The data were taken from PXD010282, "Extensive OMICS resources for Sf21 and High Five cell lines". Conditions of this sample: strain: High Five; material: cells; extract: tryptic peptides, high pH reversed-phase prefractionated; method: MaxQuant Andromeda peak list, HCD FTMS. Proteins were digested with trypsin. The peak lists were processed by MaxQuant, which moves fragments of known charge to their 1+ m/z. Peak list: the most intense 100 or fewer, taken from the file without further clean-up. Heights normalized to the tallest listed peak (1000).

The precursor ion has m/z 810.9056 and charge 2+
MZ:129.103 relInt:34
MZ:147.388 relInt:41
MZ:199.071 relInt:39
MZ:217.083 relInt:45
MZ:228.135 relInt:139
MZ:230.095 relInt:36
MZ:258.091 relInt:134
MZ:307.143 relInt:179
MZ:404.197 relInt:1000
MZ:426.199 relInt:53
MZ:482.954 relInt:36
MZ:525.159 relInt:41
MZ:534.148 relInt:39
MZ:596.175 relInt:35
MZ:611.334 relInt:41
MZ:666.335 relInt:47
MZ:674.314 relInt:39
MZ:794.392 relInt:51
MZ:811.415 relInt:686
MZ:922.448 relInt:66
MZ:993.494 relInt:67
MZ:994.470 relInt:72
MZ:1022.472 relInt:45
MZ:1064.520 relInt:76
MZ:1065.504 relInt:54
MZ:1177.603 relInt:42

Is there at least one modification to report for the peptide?
Yes, namely carbamidomethylation on C13.

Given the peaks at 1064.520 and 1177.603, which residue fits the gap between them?
A residue mass of 113.084, that of leucine or isoleucine (L/I), matches the observed gap of 113.083.

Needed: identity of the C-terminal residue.
That is lysine (K).

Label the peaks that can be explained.
307.143 -> y2; 404.197 -> y3; 666.335 -> y5; 794.392 -> y6; 922.448 -> y7; 993.494 -> y8; 1064.520 -> y9; 1177.603 -> y10; 217.083 -> b2; 129.103 -> y1-H2O; 199.071 -> b2-H2O; 426.199 -> b4-H2O; 228.135 -> internal-IN; 230.095 -> internal-PC[+57.0215]-CO; 258.091 -> internal-PC[+57.0215]

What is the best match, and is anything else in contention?
ESINLAAQQYVPC[+57.0215]K, 0.99